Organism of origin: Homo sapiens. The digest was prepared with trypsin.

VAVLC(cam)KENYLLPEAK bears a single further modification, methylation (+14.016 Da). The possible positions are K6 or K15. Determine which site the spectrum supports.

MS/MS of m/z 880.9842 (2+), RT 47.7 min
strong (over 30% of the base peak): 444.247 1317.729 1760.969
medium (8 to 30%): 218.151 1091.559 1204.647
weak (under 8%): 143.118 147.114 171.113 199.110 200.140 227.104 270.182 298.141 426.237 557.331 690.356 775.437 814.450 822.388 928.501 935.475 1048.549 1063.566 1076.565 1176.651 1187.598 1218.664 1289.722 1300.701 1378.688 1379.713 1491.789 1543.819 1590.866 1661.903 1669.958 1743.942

So it is K6: VAVLC(cam)K(me)ENYLLPEAK. Supporting ion data: y4 at 444.247, b10 at 1204.647 and b11 at 1317.729. Fit: K6, not K15.

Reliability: 90%
Fragment matches: a2 143.118, y1 147.114, b2 171.113, int PE-CO 199.110, y2-H2O 200.140, y2 218.151, int PE 227.104, b3 270.182, int PEA 298.141, y4-H2O 426.237, y4 444.247, y5 557.331, b7 814.450, b8 928.501, a9 1063.566, y9 1076.565, b9 1091.559, a10 1176.651, b10 1204.647, y10 1218.664, b11-NH3 1300.701, b11 1317.729, y11 1378.688, y12 1491.789, b13 1543.819, y13 1590.866, y14 1661.903, p 1760.969